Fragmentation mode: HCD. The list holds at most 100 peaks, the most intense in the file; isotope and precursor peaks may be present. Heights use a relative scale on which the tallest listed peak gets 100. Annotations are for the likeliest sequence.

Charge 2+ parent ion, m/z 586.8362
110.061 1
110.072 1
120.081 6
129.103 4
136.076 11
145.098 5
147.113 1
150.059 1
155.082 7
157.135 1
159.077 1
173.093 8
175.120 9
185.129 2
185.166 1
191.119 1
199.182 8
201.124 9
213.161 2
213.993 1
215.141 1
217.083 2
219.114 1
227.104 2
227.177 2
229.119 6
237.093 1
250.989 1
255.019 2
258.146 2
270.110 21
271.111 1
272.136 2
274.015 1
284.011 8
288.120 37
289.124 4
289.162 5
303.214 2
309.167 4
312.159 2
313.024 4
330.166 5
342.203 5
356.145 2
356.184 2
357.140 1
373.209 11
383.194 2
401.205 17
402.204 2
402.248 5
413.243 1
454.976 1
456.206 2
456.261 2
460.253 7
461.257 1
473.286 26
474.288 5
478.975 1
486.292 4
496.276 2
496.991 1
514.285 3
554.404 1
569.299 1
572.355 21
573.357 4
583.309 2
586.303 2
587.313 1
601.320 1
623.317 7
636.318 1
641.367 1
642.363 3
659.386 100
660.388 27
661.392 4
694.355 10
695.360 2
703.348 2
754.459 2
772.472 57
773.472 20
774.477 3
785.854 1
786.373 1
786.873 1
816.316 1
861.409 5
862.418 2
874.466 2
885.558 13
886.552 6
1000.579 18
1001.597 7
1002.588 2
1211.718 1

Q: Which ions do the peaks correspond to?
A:
y6+ 659.386
y7+ 772.472
b3+ 288.120
y6+ M+1 660.388
y4+ 473.286
y5+ 572.355
b3-H2O+ 270.110
y7+ M+1 773.472
y9+ 1000.579
b4+ 401.205
y8+ 885.558
a4+ 373.209
int(LS) 201.124
y1+ 175.120
b2+ 173.093
int(LL-CO) 199.182
b2-H2O+ 155.082
int(DL) 229.119
a2+ 145.098
y3+ 402.248
int(TDL) 330.166
y2+ 289.162
int(DLL) 342.203
y4+ M+1 474.288
y5+ M+1 573.357
y6+ M+2 661.392
a5+ 486.292
b3+ M+1 289.124
y7+ M+2 774.477
y6-NH3+ 642.363
b5+ 514.285
int(LL) 227.177
int(TD) 217.083
y4-NH3+ 456.261
int(AL) 185.129
y7-H2O+ 754.459
y2-NH3+ 272.136
int(SVA) 258.146
b4-H2O+ 383.194
b5-H2O+ 496.276
b6-H2O+ 583.309
int(TDL-H2O) 312.159
b6+ 601.320
b3-H2O+ M+1 271.111
int(AL-CO) 157.135

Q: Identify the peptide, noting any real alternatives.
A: ATDLLSVALNR (confident)